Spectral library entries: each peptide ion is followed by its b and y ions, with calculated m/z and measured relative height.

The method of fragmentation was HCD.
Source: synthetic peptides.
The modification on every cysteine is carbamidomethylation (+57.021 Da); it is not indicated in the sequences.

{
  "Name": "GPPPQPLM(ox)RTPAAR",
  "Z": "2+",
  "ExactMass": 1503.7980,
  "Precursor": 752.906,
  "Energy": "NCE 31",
  "mz_array": [155.081, 175.119, 252.134, 414.246, 477.246, 514.787, 515.294, 675.869, 1253.678, 1330.694],
  "intensity_array": [90.09, 100.00, 25.63, 28.64, 32.54, 15.89, 22.44, 42.24, 18.64, 23.32],
  "annotation": ["b2", "y1", "b3", "y4", "b5", "y9²⁺", "y5", "y12²⁺", "y11", "b13"]
}

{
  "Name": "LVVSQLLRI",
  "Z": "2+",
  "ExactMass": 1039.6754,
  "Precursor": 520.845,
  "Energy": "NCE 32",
  "mz_array": [132.102, 213.160, 288.203, 312.228, 321.719, 365.235, 399.260, 401.287, 414.769, 455.298, 514.371, 527.319, 640.403, 642.430, 729.462, 828.530, 909.588, 927.599],
  "intensity_array": [0.47, 50.15, 7.84, 3.64, 0.81, 1.06, 1.08, 8.48, 0.92, 0.65, 11.69, 0.80, 0.56, 13.48, 60.40, 100.00, 0.51, 8.23],
  "annotation": ["y1", "b2", "y2", "b3", "y5²⁺", "y6²⁺", "b4", "y3", "y7²⁺", "b8²⁺", "y4", "b5", "b6", "y5", "y6", "y7", "b8", "y8"]
}

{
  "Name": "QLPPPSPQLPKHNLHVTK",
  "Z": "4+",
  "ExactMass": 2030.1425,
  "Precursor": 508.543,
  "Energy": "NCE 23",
  "mz_array": [242.150, 339.203, 347.229, 358.545, 424.741, 436.255, 471.277, 500.288, 532.639, 533.308, 537.314, 564.990, 593.856, 597.341, 706.412, 749.928, 798.454, 846.981, 848.474],
  "intensity_array": [12.09, 1.45, 0.53, 0.62, 1.09, 1.08, 10.44, 4.02, 6.17, 2.28, 4.77, 26.78, 1.00, 100.00, 8.81, 1.09, 6.81, 0.77, 0.65],
  "annotation": ["b2", "b3", "y3", "y9³⁺", "y7²⁺", "b4", "y12³⁺", "y13³⁺", "y14³⁺", "b5", "y9²⁺", "y15³⁺", "y10²⁺", "y16³⁺", "y12²⁺", "y13²⁺", "y14²⁺", "y15²⁺", "y7"]
}

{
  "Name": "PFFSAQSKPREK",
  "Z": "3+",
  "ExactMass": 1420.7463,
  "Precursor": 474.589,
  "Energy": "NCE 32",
  "mz_array": [147.113, 245.128, 265.158, 276.155, 372.722, 392.197, 436.751, 472.270, 479.229, 515.786, 529.309, 550.266, 589.320, 657.404, 662.854, 744.436, 872.495, 943.532, 1030.564],
  "intensity_array": [11.98, 25.12, 1.35, 1.58, 1.58, 4.91, 3.63, 13.87, 2.91, 29.76, 46.14, 3.49, 100.00, 6.67, 71.48, 17.70, 5.29, 4.63, 7.73],
  "annotation": ["y1", "b2", "y4²⁺", "y2", "y6²⁺", "b3", "y7²⁺", "y8²⁺", "b4", "y9²⁺", "y4", "b5", "y10²⁺", "y5", "y11²⁺", "y6", "y7", "y8", "y9"]
}

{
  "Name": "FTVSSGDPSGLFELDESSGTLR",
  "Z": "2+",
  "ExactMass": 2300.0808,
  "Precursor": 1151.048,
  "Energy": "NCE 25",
  "mz_array": [175.119, 249.123, 288.203, 348.192, 389.251, 435.224, 446.272, 522.256, 533.304, 579.277, 620.336, 694.304, 749.379, 791.357, 804.399, 861.913, 864.406, 878.389, 890.423, 933.939, 935.411, 977.455, 1026.990, 1048.495, 1077.513, 1106.532, 1195.563, 1253.601, 1324.606, 1366.685, 1423.706, 1437.690, 1510.738, 1552.717, 1607.791, 1681.759, 1722.818, 1768.791, 1779.840, 1866.872, 1953.904],
  "intensity_array": [11.94, 13.37, 6.90, 7.53, 3.44, 18.92, 14.11, 5.72, 12.07, 4.47, 23.68, 86.52, 22.63, 2.39, 35.77, 4.94, 40.60, 9.02, 5.94, 8.78, 4.59, 58.69, 24.24, 20.35, 3.87, 34.69, 8.62, 51.51, 6.54, 8.61, 21.75, 5.69, 6.63, 3.14, 100.00, 2.69, 8.56, 1.56, 15.89, 10.50, 6.49],
  "annotation": ["y1", "b2", "y2", "b3", "y3", "b4", "y4", "b5", "y5", "b6", "y6", "b7", "y7", "b8", "y15²⁺", "y16²⁺", "y8", "b9", "y17²⁺", "y18²⁺", "b10", "y19²⁺", "y20²⁺", "b11", "y21²⁺", "y10", "b12", "y11", "b13", "y12", "y13", "b14", "y14", "b15", "y15", "b16", "y16", "b17", "y17", "y18", "y19"]
}

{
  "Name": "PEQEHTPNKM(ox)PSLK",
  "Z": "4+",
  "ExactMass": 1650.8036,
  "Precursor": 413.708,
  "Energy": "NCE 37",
  "mz_array": [147.113, 222.644, 227.103, 260.197, 311.135, 347.229, 355.161, 360.210, 361.659, 444.282, 465.758, 467.207, 484.204, 591.317, 621.263, 719.412, 722.310, 819.363, 833.455],
  "intensity_array": [56.20, 14.44, 30.25, 41.82, 36.69, 39.50, 30.22, 2.48, 10.81, 100.00, 7.90, 5.11, 26.27, 9.11, 19.98, 2.59, 10.73, 2.76, 6.27],
  "annotation": ["y1", "y4²⁺", "b2", "y2", "b5²⁺", "y3", "b3", "y6²⁺", "b6²⁺", "y4", "y8²⁺", "b8²⁺", "b4", "y5", "b5", "y6", "b6", "b7", "y7"]
}

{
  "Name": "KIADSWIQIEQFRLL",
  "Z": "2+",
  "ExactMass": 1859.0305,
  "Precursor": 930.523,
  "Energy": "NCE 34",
  "mz_array": [242.186, 245.186, 313.223, 401.287, 428.250, 515.282, 548.355, 676.414, 701.362, 805.457, 808.433, 814.446, 864.975, 918.541, 942.504, 1046.599, 1055.588, 1159.683, 1345.763, 1432.795, 1547.822, 1618.859, 1731.943],
  "intensity_array": [16.42, 3.19, 18.82, 16.75, 30.73, 7.95, 15.74, 37.59, 19.69, 49.03, 8.49, 17.13, 4.77, 47.47, 8.47, 100.00, 5.30, 76.32, 45.36, 65.68, 32.61, 79.06, 17.43],
  "annotation": ["b2", "y2", "b3", "y3", "b4", "b5", "y4", "y5", "b6", "y6", "b13²⁺", "b7", "b14²⁺", "y7", "b8", "y8", "b9", "y9", "y10", "y11", "y12", "y13", "y14"]
}

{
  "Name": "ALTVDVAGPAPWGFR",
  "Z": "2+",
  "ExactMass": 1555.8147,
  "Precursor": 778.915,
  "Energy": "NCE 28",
  "mz_array": [175.119, 185.128, 286.176, 322.187, 379.209, 385.245, 500.271, 529.283, 565.288, 599.340, 662.341, 670.377, 686.854, 727.398, 733.378, 830.431, 887.452, 895.488, 958.489, 1057.558, 1172.585, 1271.653, 1372.701, 1382.710],
  "intensity_array": [3.40, 9.70, 14.56, 0.58, 5.26, 2.53, 12.32, 1.45, 1.53, 6.62, 18.90, 5.32, 0.93, 2.69, 1.43, 54.05, 100.00, 0.63, 85.45, 21.44, 40.50, 8.44, 6.82, 0.61],
  "annotation": ["y1", "b2", "b3", "y2", "y3", "b4", "b5", "y10²⁺", "y4", "b6", "y5", "b7", "y13²⁺", "b8", "y6", "y7", "y8", "b10", "y9", "y10", "y11", "y12", "y13", "b14"]
}

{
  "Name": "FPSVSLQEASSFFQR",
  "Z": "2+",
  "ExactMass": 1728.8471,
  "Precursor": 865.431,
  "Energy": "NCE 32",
  "mz_array": [175.119, 245.128, 303.178, 332.160, 431.229, 450.246, 518.261, 550.262, 597.314, 606.804, 631.345, 684.346, 759.404, 771.378, 791.897, 842.416, 888.446, 959.483, 971.458, 1099.517, 1212.601, 1299.633, 1398.701, 1485.733, 1582.786],
  "intensity_array": [12.87, 26.34, 7.26, 31.91, 8.46, 8.98, 7.31, 1.83, 8.23, 0.88, 4.77, 14.95, 5.87, 29.69, 21.86, 48.32, 3.52, 1.67, 58.59, 74.17, 37.23, 100.00, 19.03, 37.77, 3.42],
  "annotation": ["y1", "b2", "y2", "b3", "b4", "y3", "b5", "y9²⁺", "y4", "y10²⁺", "b6", "y5", "b7", "y6", "y14²⁺", "y7", "b8", "b9", "y8", "y9", "y10", "y11", "y12", "y13", "y14"]
}